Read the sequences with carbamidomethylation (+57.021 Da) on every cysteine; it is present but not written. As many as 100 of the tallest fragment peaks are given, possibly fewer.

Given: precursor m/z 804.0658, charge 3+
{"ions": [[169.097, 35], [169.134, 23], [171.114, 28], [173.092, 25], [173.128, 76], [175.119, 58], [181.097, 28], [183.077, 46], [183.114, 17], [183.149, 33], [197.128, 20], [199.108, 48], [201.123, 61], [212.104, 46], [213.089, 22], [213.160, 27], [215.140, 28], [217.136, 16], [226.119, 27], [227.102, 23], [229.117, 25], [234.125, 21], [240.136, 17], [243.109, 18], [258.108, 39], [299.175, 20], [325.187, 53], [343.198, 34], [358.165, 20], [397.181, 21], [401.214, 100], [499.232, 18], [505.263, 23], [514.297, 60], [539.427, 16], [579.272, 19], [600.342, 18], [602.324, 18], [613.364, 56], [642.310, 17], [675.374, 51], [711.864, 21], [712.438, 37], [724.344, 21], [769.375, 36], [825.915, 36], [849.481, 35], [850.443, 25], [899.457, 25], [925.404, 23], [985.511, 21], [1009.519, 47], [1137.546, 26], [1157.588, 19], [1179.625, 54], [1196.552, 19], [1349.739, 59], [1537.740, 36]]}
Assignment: EAGIQNFIDNEGICHVVLPER (confidence 99%)
Mods: only the fixed ones
Formula: C104H164N30O34S
Theoretical neutral mass: 2409.1747 Da
Intensity explained: 39%
Bonds covered: 13 of 20
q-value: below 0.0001
Protein: 3-isopropylmalate dehydratase large subunit (leuC, Q1LAU9)
Position in protein: 102-122
Species: Cupriavidus metallidurans
Measured neutral mass: 2409.176 Da
Order not fixed by the main ion series: E1-G3, I4-N6, N10-E11, G12-I13, P19-E20
Explained peaks: 175.12 is y1, 401.21 is y3, 514.30 is y4, 613.36 is y5, 712.44 is y6, 849.48 is y7, 1009.52 is y8, 505.26 is y8 2+, 1179.63 is y10, 711.86 is y12 2+, 1537.74 is y13, 769.38 is y13 2+, 825.92 is y14 2+, 899.46 is y15 2+, 258.11 is b3, 183.08 is b2-H2O, 173.09 is a2

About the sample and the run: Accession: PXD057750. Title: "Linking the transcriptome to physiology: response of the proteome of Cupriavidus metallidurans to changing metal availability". Sample organism: Cupriavidus metallidurans CH34. The sample: medium: Tris-buffered mineral salt medium with sodium gluconate. Proteolytic enzyme: trypsin. Note that the data were acquired on Orbitrap Exploris 480 with HCD fragmentation.